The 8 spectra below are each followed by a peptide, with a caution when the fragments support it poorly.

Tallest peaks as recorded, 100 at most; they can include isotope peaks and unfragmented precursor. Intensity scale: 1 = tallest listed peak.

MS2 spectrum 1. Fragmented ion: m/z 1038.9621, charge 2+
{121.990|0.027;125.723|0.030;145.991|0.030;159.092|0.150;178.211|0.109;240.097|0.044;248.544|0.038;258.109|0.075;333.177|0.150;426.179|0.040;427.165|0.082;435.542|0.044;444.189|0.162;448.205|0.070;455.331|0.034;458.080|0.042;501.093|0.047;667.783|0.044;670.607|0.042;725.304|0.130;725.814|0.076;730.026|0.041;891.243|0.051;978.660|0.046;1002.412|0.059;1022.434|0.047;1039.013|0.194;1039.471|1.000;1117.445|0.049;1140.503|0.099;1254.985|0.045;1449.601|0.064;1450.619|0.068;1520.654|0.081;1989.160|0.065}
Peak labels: {"333.177": "y3+", "448.205": "y4+", "1140.503": "y10+", "1449.601": "y13+", "725.304": "y13++", "1520.654": "y14+", "258.109": "b2+", "444.189": "b3+", "240.097": "b2-H2O+", "426.179": "b3-H2O+", "427.165": "b3-NH3+", "159.092": "W immonium"}
Candidate peptides:
- QEWLAN(deam)GHGEYTEIDGEK, probability 0.85
Modified residues: deamidation on N6

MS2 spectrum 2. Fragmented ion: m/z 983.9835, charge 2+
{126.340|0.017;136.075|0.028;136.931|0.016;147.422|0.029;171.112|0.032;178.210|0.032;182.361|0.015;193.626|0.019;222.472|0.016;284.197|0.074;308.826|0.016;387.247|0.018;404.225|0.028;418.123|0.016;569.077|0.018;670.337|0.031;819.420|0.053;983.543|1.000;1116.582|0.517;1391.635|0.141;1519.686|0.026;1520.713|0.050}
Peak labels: {"404.225": "y3+", "1116.582": "y9+", "1391.635": "y11+", "1519.686": "y12+", "171.112": "b2+", "284.197": "b3+", "136.075": "Y immonium"}
Candidate peptides:
- VALYQC(cam)DPSLTQWTQR isolated at M+1, probability 0.90
Modified residues: carbamidomethylation on C6 | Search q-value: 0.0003

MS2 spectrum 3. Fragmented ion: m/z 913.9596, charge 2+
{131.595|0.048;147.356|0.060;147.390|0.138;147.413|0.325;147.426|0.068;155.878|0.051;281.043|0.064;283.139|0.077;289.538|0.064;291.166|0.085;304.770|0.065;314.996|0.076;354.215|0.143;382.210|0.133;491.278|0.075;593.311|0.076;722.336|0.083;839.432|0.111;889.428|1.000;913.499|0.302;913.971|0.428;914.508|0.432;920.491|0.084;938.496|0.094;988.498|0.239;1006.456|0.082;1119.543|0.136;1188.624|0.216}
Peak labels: {"291.166": "y3+", "491.278": "y5+", "889.428": "y9+", "988.498": "y10+", "1188.624": "y12+", "283.139": "b3+", "382.210": "b4+", "839.432": "b9+", "938.496": "b10+", "722.336": "b8-H2O+", "920.491": "b10-H2O+", "354.215": "a4+"}
Candidate peptides:
- KN(-nh3)GVEGATVVPDGETVGSK, probability 0.35

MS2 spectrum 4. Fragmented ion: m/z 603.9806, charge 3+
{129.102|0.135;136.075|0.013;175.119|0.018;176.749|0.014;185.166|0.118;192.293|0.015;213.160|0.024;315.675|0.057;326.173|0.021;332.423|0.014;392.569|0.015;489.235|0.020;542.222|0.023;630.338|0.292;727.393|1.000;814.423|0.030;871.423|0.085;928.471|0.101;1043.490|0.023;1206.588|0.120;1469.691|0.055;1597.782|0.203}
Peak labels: {"175.119": "y1+", "630.338": "y5+", "315.675": "y5++", "727.393": "y6+", "814.423": "y7+", "928.471": "y9+", "1043.490": "y10+", "1469.691": "y15+", "1597.782": "y16+", "213.160": "b2+", "185.166": "a2+", "542.222": "int. PGASNN(deam)"}
Candidate peptides:
- LVKPGASNN(deam)GGSPPC(cam)VVR, probability 0.85
Modified residues: deamidation on N9 and carbamidomethylation on C15 | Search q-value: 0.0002

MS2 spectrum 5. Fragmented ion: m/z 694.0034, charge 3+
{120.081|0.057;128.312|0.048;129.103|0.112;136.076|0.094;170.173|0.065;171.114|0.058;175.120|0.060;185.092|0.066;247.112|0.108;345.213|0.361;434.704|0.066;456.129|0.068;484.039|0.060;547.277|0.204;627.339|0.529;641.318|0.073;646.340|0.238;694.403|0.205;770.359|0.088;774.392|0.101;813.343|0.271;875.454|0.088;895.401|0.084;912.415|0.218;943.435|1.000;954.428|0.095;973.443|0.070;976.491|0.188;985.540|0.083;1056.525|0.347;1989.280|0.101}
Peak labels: {"345.213": "y3+", "547.277": "y5+", "646.340": "y6+", "774.392": "y7+", "875.454": "y8+", "976.491": "y9+", "770.359": "b6+", "129.103": "y1-H2O+", "954.428": "b8-H2O+", "120.081": "F immonium", "136.076": "Y immonium"}
Candidate peptides:
- KEMAYFTTMTTQVSDPTK isolated at M+1, probability 0.90
Modified residues: none | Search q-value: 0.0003

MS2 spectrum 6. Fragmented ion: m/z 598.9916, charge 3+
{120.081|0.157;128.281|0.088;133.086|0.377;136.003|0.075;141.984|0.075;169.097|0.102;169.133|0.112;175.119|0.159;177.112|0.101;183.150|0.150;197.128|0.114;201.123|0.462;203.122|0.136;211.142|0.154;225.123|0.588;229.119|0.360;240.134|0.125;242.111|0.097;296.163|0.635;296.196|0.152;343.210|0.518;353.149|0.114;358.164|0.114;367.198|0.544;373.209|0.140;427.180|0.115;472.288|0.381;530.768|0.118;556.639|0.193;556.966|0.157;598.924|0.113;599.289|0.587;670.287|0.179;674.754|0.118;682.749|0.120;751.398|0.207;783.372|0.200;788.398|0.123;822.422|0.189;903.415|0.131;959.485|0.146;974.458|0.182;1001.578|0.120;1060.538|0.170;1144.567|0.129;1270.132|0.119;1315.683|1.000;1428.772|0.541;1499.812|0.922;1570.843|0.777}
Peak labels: {"175.119": "y1+", "343.210": "y3+", "822.422": "y8+", "959.485": "y9+", "1060.538": "y10+", "530.768": "y10++", "1315.683": "y13+", "1428.772": "y14+", "1499.812": "y15+", "1570.843": "y16+", "556.639": "y17+++", "225.123": "b2+", "296.163": "b3+", "367.198": "b4+", "197.128": "a2+", "169.097": "int. PA", "240.134": "int. PAA"}
Candidate peptides:
- (fo)-VPAALAALTHAVGHDPAR, probability 0.85
Modified residues: formylation on the N-terminus | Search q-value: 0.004

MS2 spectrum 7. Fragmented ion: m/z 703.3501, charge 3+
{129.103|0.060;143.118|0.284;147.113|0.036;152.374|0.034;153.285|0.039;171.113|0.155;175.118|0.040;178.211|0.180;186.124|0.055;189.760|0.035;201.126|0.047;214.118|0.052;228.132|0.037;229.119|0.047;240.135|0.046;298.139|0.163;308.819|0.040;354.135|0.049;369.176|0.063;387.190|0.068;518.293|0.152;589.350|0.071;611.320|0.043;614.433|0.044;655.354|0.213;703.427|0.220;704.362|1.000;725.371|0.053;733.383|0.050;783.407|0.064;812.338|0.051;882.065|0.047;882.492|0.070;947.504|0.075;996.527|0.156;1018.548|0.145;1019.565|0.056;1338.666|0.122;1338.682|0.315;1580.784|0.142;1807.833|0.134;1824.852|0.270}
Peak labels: {"147.113": "y1+", "518.293": "y5+", "655.354": "y6+", "783.407": "y7+", "882.492": "y8+", "996.527": "y9+", "1338.682": "y12+", "1580.784": "y14+", "1824.852": "y16+", "171.113": "b2+", "129.103": "y1-H2O+", "725.371": "y13-NH3++", "1807.833": "y16-NH3+", "143.118": "a2+", "186.124": "int. NV-CO", "201.126": "int. ID-CO", "214.118": "int. NV", "229.119": "int. ID"}
Candidate peptides:
- GLIDENQN(deam)NLNVQHGSVQK, probability 0.40
- GLIDEN(deam)QNNLNVQHGSVQK, probability 0.30
- GLIDENQNN(deam)LNVQHGSVQK, probability 0.30

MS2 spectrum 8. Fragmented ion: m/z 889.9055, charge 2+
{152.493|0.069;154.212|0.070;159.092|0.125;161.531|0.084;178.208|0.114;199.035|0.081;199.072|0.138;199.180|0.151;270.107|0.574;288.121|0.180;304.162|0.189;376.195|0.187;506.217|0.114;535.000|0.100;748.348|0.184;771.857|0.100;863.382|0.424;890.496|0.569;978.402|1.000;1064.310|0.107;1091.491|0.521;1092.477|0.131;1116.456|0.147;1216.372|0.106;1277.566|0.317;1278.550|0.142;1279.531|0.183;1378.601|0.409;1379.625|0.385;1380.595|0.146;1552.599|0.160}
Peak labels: {"304.162": "y2+", "506.217": "y4+", "748.348": "y6+", "863.382": "y7+", "978.402": "y8+", "1091.491": "y9+", "1277.566": "y10+", "1378.601": "y11+", "288.121": "b3+", "199.072": "b2-H2O+", "270.107": "b3-H2O+", "159.092": "W immonium"}
Candidate peptides:
- DTAITWLN(deam)DLESDER, probability 0.99
Modified residues: deamidation on N8 | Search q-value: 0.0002

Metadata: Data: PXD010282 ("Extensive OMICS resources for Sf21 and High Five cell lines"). Organisms in this study: Spodoptera frugiperda and Trichoplusia ni. For digestion, trypsin was used. The software merged each recognised isotope cluster into one peak at charge 1.